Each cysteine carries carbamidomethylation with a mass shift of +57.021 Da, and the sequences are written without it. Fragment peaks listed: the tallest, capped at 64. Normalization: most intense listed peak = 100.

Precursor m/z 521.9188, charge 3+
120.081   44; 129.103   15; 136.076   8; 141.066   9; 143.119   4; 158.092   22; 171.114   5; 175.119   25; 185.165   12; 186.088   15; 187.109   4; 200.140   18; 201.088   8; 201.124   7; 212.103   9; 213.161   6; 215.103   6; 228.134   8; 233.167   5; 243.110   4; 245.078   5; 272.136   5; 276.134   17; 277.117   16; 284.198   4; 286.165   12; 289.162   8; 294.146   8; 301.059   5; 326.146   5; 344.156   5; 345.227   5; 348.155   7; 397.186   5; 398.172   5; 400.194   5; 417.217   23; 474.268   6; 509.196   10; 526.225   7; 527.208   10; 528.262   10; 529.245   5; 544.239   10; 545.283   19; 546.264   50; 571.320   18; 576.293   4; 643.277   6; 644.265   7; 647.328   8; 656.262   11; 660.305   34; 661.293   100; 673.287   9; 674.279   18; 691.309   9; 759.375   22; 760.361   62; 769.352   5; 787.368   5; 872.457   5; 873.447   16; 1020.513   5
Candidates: {"NAGTAEFLVDQ(deam)QNR": 0.90, "NAGTAEFLVDQQ(deam)NR": 0.05}
PTMs: deamidation on Q11; Chemical formula: C65H102N20O25; Calculated mass: 1562.7325 Da; Precursor error: +1.3 ppm; Bond coverage: 11 of 13; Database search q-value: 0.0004; Source protein: Pyruvate carboxylase (SMACR_05967, A0A8S8ZUM7); Position in protein: 293-306; Organism: Sordaria macrospora; Measured neutral mass: 1562.735 Da; Stretches of unproven order: N1-A2, A5-E6
Labelled peaks (first sequence):
  661.29 y5
  760.36 y6
  546.26 y4
  120.08 imm(F)
  175.12 y1
  417.22 y3
  158.09 a2
  674.28 b7-NH3
  277.12 internal EF
  873.45 y7
  186.09 b2
  185.17 internal LV-CO
  527.21 b6-NH3
  544.24 b6
  691.31 b7
  289.16 y2
  201.09 internal AE
  644.27 y5-NH3
  526.23 b6-H2O
  348.16 internal AEF
  215.10 internal VD
  643.28 y5-H2O
  213.16 internal LV
  344.16 b4
  1020.51 y8
  272.14 y2-NH3
  397.19 b5-H2O
  787.37 b8-NH3
  326.15 b4-H2O
  398.17 b5-NH3
  245.08 internal DQ(deam)
  400.19 y3-NH3
  243.11 b3
  187.11 internal VD-CO

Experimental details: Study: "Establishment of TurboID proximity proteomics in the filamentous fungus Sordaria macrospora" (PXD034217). The sample analysed here came from Sordaria macrospora. Sample conditions: material: mycelium; medium: Sordaria Westergaard's medium with 50 nM biotin and 40 mg/L arginine; time: 4 days growth; treatment: biotin boost 10 µM, 30 min; extract: biotin affinity purification (Strep-Tactin). Enzyme: trypsin. Instrument for these spectra: Q Exactive HF. Processing: isotope clusters collapsed and converted to charge 1; other peaks left as measured.